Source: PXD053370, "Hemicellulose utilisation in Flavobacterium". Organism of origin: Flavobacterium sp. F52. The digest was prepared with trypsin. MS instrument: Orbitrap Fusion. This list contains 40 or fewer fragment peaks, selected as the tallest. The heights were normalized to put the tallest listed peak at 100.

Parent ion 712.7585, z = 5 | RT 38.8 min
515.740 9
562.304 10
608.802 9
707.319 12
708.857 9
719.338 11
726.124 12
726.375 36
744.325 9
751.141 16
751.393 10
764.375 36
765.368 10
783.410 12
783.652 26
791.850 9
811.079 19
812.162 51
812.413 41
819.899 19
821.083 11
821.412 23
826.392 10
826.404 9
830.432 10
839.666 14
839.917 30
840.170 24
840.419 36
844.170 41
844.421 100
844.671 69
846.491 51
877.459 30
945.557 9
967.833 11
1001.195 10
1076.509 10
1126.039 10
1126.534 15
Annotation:
  764.375 y7
  877.459 y8
  562.304 y10(2+)
  811.079 y22(3+)
  967.833 y26(3+)
  515.740 b9(2+)
  821.412 y15-NH3(2+)
Candidates:
  SVEDEVTNRVPASFLQEHNNAVFVLDKEASSK, 0.60
Measured neutral mass: 3558.756 Da